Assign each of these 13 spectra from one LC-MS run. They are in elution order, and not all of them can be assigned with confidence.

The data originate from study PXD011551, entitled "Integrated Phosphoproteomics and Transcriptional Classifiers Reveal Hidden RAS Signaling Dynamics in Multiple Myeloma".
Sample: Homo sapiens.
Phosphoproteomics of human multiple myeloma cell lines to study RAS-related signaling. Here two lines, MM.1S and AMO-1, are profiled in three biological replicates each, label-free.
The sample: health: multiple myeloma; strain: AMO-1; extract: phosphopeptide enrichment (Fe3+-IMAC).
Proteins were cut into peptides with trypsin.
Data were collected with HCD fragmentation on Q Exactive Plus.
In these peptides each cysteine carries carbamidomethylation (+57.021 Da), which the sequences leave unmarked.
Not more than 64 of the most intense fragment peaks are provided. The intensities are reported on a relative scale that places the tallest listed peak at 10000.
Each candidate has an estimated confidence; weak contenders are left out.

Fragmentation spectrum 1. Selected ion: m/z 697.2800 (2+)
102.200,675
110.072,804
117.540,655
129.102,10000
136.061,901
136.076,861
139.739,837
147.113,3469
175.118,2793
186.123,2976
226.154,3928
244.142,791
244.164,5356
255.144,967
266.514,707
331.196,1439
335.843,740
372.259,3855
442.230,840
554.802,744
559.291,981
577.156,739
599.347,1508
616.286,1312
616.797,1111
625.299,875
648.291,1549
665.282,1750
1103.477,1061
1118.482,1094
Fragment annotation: y1 +K 147.113; y2 +P 244.164; y3 +S 331.196; y5 +PM 559.291; b2 +KG 186.123; y1-H2O 129.102; y2-H2O 226.154; b3-H3PO4 255.144; precursor-H3PO4^2 648.291; precursor-CH4SO^2 665.282; immonium Y 136.076
Proposed sequence: KGS(ph)GDYM(ox)PMSPK (0.85); or KGSGDY(ph)M(ox)PMSPK (0.10)
Localization is not certain.
Neutral mass: 1392.545 Da; Order taken from the database: K1-G2, S3-M7, P8-M9

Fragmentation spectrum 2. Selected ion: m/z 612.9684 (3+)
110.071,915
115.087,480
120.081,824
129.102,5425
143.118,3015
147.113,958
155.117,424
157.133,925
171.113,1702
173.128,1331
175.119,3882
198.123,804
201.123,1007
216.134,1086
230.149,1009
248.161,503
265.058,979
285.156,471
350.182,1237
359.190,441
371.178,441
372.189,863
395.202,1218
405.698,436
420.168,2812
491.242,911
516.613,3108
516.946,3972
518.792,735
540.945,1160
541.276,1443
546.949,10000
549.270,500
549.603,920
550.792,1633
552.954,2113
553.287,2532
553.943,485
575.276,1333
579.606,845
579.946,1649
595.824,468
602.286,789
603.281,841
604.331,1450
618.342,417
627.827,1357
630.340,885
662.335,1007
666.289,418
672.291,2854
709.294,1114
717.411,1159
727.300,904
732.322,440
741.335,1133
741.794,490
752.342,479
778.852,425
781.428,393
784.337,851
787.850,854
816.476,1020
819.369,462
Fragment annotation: y1 +K 147.113; y2 +T 248.161; y4 +DQ 491.242; y5 +L 604.331; y6 +I 717.411; y7 +V 816.476; y9^2 +HM(ox) 550.792; y11^2 +PG 627.827; y15^3 575.276; b2 +IS 201.123; y1-H2O 129.102; y2-H2O 230.149; y3-NH3 359.190; y9-CH4SO^2 518.792; y11-CH4SO^2 595.824; y12-H3PO4^2 662.335; a2 173.128; immonium H 110.071
Proposed sequence: ISSKS(ph)PGHM(ox)VILDQTK (0.95)
Neutral mass: 1835.883 Da; Order taken from the database: S3-S5, P6-G7, H8-M9, D13-Q14

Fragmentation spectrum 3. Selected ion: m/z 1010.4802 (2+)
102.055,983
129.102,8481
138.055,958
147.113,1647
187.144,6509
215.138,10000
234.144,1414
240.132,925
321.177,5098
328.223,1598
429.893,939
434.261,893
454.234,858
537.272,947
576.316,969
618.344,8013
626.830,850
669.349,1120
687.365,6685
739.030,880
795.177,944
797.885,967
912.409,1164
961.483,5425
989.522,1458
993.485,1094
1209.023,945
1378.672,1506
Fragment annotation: y1 +K 147.113; y2 +S 234.144; y3 +S 321.177; y4 +L 434.261; y6 +PS 618.344; b2 +TL 215.138; b3 +L 328.223; y1-H2O 129.102; y7-H3PO4 687.365; y10-H3PO4 989.522; y14-H3PO4 1378.672; y16-H3PO4^2 797.885; a2 187.144; precursor-H3PO4^2 961.483; immonium E 102.055
Proposed sequence: TLLSESSSQSSKS(ph)PSLSSK (0.95)
Neutral mass: 2018.946 Da; Order taken from the database: T1-L2, S4-S13, P14-S15

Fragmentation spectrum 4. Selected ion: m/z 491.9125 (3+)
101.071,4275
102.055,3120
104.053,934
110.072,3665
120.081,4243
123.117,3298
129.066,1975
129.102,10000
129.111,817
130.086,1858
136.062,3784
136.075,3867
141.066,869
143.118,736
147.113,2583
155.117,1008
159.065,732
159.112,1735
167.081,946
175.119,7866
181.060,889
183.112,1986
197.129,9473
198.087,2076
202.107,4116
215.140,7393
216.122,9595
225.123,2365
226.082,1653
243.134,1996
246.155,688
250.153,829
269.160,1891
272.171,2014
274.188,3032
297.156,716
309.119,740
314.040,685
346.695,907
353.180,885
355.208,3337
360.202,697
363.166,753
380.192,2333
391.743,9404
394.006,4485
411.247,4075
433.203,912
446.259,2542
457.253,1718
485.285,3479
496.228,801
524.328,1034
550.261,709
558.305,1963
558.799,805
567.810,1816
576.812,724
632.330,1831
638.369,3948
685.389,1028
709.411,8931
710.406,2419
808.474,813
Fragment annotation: y1 +R 175.119; y2 +V 274.188; y3 +H 411.247; y4 +L 524.328; y5 +N 638.369; y6 +A 709.411; y6^2 355.208; y7 +V 808.474; b2 +EL 243.134; y6-NH3^2 346.695; y8-H3PO4^2 446.259; b2-H2O 225.123; b3-H2O 353.180; a1 102.055; a2 215.140; immonium Q 101.071; immonium H 110.072
Proposed sequence: ELQNT(ph)VANLHVR (0.99)
Neutral mass: 1472.716 Da; Order taken from the database: E1-L2, Q3-T5

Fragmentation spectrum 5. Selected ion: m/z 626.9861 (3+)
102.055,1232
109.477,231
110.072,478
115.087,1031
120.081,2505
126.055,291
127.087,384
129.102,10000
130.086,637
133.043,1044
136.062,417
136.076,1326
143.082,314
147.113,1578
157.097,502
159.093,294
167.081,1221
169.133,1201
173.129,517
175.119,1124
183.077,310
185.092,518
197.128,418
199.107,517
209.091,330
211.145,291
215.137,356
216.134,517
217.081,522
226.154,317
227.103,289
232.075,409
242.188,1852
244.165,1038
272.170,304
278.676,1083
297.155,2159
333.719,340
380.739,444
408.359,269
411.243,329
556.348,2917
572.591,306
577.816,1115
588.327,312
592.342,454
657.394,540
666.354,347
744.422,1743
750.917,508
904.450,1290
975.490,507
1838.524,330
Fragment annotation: y1 +K 147.113; y5 556.348; y5^2 278.676; y6 +T 657.394; y7 +S 744.422; b2 +LK 242.188; b8 904.450; b9 +A 975.490; y1-H2O 129.102; y1-NH3 130.086; internal PAQ 297.155; immonium C(cam) 133.043
Proposed sequence: LKTPST(ph)PVACSTPAQLK (0.50); or LKTPS(ph)TPVACSTPAQLK (0.20); or LKT(ph)PSTPVACSTPAQLK (0.20)
Localization is not certain.
Neutral mass: 1877.936 Da

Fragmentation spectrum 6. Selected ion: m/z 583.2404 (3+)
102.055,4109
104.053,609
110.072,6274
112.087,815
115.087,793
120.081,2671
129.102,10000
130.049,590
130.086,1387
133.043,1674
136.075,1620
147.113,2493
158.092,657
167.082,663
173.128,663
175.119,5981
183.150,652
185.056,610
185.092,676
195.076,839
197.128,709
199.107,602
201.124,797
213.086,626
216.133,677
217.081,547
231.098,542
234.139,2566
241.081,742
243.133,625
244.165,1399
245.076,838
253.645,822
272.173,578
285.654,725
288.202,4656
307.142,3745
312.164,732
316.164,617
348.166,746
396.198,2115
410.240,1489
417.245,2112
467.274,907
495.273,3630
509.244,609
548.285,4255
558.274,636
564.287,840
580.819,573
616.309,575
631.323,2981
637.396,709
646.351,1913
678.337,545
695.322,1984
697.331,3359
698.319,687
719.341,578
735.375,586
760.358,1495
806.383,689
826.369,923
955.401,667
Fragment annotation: y1 +R 175.119; y2 +L 288.202; y3 +E 417.245; y4 +M 548.285; y5 +M(ox) 695.322; y5^2 348.166; y1-NH3 158.092; y5-CH4SO 631.323; y5-CH4SO^2 316.164; b4-H3PO4 396.198; b7-H3PO4 697.331; b8-H3PO4 826.369; immonium E 102.055; immonium M 104.053; immonium R-NH3 112.087
Proposed sequence: (ac)-ARGS(ph)VSDEEM(ox)MELR (0.85); or (ac)-ARGSVS(ph)DEEM(ox)MELR (0.10)
Localization is not certain.
Neutral mass: 1746.699 Da; Order taken from the database: A1-E9

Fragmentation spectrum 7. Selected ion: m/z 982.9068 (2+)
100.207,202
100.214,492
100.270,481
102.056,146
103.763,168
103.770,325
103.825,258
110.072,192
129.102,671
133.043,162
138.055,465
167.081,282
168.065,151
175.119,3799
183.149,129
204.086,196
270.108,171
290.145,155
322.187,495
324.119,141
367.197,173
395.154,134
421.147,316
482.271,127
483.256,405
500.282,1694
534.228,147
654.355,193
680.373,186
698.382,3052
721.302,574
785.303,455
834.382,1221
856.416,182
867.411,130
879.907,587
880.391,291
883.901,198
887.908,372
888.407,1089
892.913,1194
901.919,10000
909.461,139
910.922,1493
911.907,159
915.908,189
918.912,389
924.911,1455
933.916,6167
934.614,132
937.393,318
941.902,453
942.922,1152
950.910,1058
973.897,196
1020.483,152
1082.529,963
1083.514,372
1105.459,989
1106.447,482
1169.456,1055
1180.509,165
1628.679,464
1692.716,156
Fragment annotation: y1 +R 175.119; y2 +D 290.145; y4 +PL 500.282; y6 +PT 698.382; y10 1180.509; b6 785.303; y4-H2O 482.271; y4-NH3 483.256; y6-H2O 680.373; y10-H3PO4 1082.529; b6-CH4SO 721.302; b10-H3PO4 1169.456; b15-H3PO4 1692.716; precursor-H3PO4^2 933.916; precursor-CH4SO^2 950.910; precursor-H2O^2 973.897; immonium C(cam) 133.043
Proposed sequence: M(ox)SCFSRPSMS(ph)PTPLDR (0.80); or M(ox)SCFSRPS(ph)MSPTPLDR (0.05)
Localization is not certain.
Neutral mass: 1963.799 Da

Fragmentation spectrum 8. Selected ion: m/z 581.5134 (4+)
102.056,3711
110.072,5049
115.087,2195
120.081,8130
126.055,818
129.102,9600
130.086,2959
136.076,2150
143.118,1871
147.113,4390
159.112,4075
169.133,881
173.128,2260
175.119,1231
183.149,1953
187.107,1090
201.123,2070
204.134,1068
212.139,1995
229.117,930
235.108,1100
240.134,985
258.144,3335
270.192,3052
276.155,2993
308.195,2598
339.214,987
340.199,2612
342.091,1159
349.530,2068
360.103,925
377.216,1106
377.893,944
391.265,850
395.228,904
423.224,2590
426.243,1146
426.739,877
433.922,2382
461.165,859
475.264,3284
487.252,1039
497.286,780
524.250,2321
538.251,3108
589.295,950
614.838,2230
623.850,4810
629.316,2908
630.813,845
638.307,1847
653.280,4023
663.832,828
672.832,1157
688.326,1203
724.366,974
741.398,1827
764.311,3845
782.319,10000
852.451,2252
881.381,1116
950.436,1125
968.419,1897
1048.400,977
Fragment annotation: y1 +K 147.113; y2 +E 276.155; y3 +F 423.224; y4 +D 538.251; y5 +D 653.280; y6 +E 782.319; y7 +V 881.381; y8 +S 968.419; y11^2 +PPL 638.307; b2 +RL 270.192; y1-H2O 129.102; y1-NH3 130.086; y2-H2O 258.144; y6-H2O 764.311; b3-H3PO4 339.214; b4-H3PO4 426.243; b5-H3PO4 497.286; b9-H3PO4 950.436; b10-H3PO4^2 524.250; b12-H3PO4^2 629.316; b13-H3PO4^2 672.832; internal SV-CO 159.112; internal LS-CO 173.128; internal SV 187.107; internal LS 201.123; internal VE 229.117; internal PPL 308.195; internal EDD-H2O 342.091; internal EDD 360.103; internal PPLS 395.228; immonium E 102.056; immonium F 120.081
Proposed sequence: RLS(ph)SAS(ph)TGKPPLSVEDDFEK (0.40); or RLSS(ph)AS(ph)TGKPPLSVEDDFEK (0.30); or RLS(ph)SAST(ph)GKPPLSVEDDFEK (0.15); or RLSS(ph)AST(ph)GKPPLSVEDDFEK (0.10)
Localization is not certain.
Neutral mass: 2322.024 Da

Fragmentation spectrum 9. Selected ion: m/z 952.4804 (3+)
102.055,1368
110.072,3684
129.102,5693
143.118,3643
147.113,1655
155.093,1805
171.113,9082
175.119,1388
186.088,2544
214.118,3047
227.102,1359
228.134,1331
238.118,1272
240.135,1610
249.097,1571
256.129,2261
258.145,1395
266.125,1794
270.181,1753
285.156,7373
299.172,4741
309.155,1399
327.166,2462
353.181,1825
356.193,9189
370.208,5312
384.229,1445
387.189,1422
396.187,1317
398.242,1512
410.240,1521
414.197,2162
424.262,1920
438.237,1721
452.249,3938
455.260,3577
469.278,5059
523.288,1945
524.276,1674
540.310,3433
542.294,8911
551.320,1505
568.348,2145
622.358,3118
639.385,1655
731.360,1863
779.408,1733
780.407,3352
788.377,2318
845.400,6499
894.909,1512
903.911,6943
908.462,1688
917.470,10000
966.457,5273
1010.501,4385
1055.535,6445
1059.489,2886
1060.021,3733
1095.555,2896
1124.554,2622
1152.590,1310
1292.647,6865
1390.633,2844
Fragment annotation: y1 +K 147.113; y6 731.360; y7 +G 788.377; y8 +G 845.400; y10 +PI 1055.535; y13 +PAS(ph) 1390.633; y19^2 966.457; y21^2 +GE 1059.489; b2 +VA 171.113; b3 +V 270.181; b4 +N 384.229; b5 +A 455.260; b6 +L 568.348; b7 +A 639.385; y1-H2O 129.102; y2-H2O 258.145; y3-H2O 387.189; y8-H2O^2 414.197; y11-H3PO4 1124.554; y13-H3PO4 1292.647; y19-H3PO4^2 917.470; y21-H3PO4^2 1010.501; y22-H3PO4^2 1060.021; y23-H3PO4^2 1095.555; b5-NH3 438.237; b6-NH3 551.320; b7-NH3 622.358; a2 143.118; internal NA 186.088; internal VN 214.118; internal EP 227.102; internal AVG 228.134; internal PGT-H2O 238.118; internal PGT 256.129; internal AVN 285.156; internal NAL 299.172; internal PTQ-H2O 309.155; internal PTQ 327.166; internal AVNA 356.193; internal NALA 370.208; internal VNAL 398.242; internal PIGGPT 523.288; internal PGTASK 542.294; immonium E 102.055
Proposed sequence: VAVNALAVGEPGTASKPAS(ph)PIGGPTQEEK (0.99)
Neutral mass: 2854.419 Da; Order taken from the database: V1-A2, G9-E10, P11-K16, P17-S19, P20-I21, P24-E28

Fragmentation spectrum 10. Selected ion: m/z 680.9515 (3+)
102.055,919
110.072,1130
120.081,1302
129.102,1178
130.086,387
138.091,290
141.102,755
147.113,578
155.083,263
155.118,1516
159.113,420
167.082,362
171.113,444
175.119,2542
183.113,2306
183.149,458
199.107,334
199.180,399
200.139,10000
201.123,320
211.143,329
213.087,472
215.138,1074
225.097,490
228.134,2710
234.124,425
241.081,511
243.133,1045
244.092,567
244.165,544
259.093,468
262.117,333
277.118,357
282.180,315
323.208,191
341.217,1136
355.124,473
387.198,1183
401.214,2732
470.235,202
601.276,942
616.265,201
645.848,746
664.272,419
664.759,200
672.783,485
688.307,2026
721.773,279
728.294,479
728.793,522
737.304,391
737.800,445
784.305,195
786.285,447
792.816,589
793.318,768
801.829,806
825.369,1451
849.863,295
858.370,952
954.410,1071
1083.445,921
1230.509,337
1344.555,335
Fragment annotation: y1 +R 175.119; y3 +PE 401.214; y6 +SMS(ph) 786.285; y10^2 664.759; y11^2 +N 721.773; b2 +NL 228.134; b3 +L 341.217; y4-H3PO4 470.235; y5-H3PO4 601.276; y6-H3PO4 688.307; y7-H3PO4 825.369; y8-H3PO4 954.410; y9-H3PO4 1083.445; y11-H3PO4 1344.555; y11-H3PO4^2 672.783; y12-H3PO4^2 737.304; y13-H3PO4^2 801.829; y14-H3PO4^2 858.370; b3-H2O 323.208; a2 200.139; internal LE-CO 215.138; internal HS 225.097; internal NF-CO 234.124; internal EE-H2O 241.081; internal LE 243.133; internal EN 244.092; internal EE 259.093; internal NF 262.117; internal FE 277.118; immonium E 102.055; immonium H 110.072; immonium F 120.081; y12-H3PO4^2 isotope 737.800
Proposed sequence: NLLEENFEEHSMS(ph)PER (0.99)
Neutral mass: 2039.833 Da; Order taken from the database: N1-L2, F7-H10, S11-S13, P14-E15

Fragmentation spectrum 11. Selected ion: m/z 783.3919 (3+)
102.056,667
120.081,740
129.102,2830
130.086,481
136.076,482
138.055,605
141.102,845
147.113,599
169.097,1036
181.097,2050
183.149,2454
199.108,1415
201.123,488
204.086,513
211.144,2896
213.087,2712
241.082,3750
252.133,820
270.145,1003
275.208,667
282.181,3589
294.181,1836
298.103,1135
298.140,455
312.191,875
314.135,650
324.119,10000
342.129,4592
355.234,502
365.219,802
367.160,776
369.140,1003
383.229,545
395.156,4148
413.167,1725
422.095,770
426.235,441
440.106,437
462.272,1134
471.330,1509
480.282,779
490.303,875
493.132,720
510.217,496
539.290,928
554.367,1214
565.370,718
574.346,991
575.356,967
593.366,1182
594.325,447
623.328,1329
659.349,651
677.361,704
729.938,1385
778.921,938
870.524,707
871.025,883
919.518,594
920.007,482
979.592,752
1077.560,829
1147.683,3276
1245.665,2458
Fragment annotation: y1 +K 147.113; y2 +K 275.208; y4 +PV 471.330; y9 1077.560; y9^2 539.290; y11 +PA 1245.665; y11^2 623.328; y14^2 +PTI 778.921; y17^2 +PLA 919.518; b3 +(ac)-S(ph)ET 440.106; y1-H2O 129.102; y1-NH3 130.086; y5-H3PO4 554.367; y9-H3PO4 979.592; y9-H3PO4^2 490.303; y11-H3PO4 1147.683; y11-H3PO4^2 574.346; y14-H3PO4^2 729.938; y17-H3PO4^2 870.524; b2-H3PO4 241.082; b3-H3PO4 342.129; b3-H2O 422.095; b4-H3PO4 413.167; b4-H2O 493.132; b5-H3PO4 510.217; internal TAP-H2O 252.133; internal TAP 270.145; internal APL 282.181; internal PTI-H2O 294.181; internal PAE 298.140; internal PTI 312.191; internal TAPL 383.229; internal PAEK 426.235; internal PLAPT 480.282; internal PLAPTI 593.366; internal PAPAEK 594.325; immonium E 102.056; y17-H3PO4^2 isotope 871.025
Proposed sequence: (ac)-S(ph)ETAPLAPTIPAPAEKT(ph)PVKK (0.95)
Neutral mass: 2347.154 Da; Order taken from the database: S1-T3, P5-A7, P8-I10, P11-A12, P13-T17, P18-V19

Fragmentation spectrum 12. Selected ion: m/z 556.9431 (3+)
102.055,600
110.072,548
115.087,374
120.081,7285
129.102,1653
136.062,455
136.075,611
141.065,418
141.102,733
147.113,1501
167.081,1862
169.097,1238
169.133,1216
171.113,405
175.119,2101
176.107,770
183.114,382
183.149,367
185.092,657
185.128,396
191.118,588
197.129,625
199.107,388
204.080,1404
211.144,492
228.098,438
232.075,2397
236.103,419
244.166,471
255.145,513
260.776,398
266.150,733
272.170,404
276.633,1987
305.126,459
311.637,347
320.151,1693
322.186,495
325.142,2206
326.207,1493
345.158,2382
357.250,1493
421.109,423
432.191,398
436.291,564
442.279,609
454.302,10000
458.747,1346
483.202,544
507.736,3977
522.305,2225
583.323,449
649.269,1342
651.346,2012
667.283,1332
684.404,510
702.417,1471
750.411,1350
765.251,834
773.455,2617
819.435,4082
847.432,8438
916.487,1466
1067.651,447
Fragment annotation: y1 +K 147.113; y3 +PI 357.250; y4 +P 454.302; y6 +FT 702.417; y7 +A 773.455; b2 +CA 232.075; b3 +L 345.158; b4 +S 432.191; y1-H2O 129.102; y4-H2O 436.291; y6-H2O 684.404; a2 204.080; immonium F 120.081
Proposed sequence: CALSS(ph)PSLAFTPPIK (0.85); or CALSSPS(ph)LAFTPPIK (0.10)
Localization is not certain.
Neutral mass: 1667.807 Da; Order taken from the database: C1-A2, S5-L8, F10-T11, P13-I14

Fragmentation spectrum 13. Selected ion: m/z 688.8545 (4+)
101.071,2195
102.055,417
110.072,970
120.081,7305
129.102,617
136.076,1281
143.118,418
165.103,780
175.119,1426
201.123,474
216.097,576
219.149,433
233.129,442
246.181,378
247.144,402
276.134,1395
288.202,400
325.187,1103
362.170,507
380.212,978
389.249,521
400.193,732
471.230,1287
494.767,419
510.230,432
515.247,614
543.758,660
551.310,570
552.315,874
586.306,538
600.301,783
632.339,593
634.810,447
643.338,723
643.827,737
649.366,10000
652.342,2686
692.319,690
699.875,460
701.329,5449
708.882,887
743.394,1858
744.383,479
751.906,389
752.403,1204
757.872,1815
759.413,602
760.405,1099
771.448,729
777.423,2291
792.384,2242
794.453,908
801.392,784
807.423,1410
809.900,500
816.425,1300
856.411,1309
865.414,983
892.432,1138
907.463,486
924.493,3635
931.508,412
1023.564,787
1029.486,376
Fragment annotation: y1 +R 175.119; y2 +L 288.202; y3 +T 389.249; y4 +Y 552.315; y5 +P 649.366; y5^2 325.187; y6 +Q 777.423; y7 +F 924.493; y8 +V 1023.564; y20^3 752.403; b8 892.432; b9 +H 1029.486; b9^2 515.247; b10^2 +G 543.758; b11^2 +L 600.301; b13^2 +SD 701.329; b14^2 +L 757.872; b15^2 +S 801.392; b16^2 +Q 865.414; y5-NH3 632.339; y6-H2O 759.413; y6-NH3 760.405; y6-H2O^2 380.212; y7-NH3 907.463; b4-H3PO4 400.193; b5-H3PO4 471.230; b8-H3PO4 794.453; b9-H3PO4 931.508; b10-H3PO4^2 494.767; b11-H3PO4^2 551.310; b12-H2O^2 634.810; b13-H3PO4^2 652.342; b13-H2O^2 692.319; b14-H3PO4^2 708.882; b15-H2O^2 792.384; b16-H3PO4^2 816.425; b16-H2O^2 856.411; internal LS 201.123; internal SQ 216.097; internal VF-CO 219.149; internal VF 247.144; internal FQ 276.134; internal PYT 362.170; immonium Q 101.071; immonium H 110.072; immonium F 120.081; immonium Y 136.076
Proposed sequence: RSSS(ph)APLIHGLSDLSQVFQPYTLR (0.40); or RSS(ph)SAPLIHGLSDLSQVFQPYTLR (0.30); or RS(ph)SSAPLIHGLSDLSQVFQPYTLR (0.30)
Localization is not certain.
Neutral mass: 2751.389 Da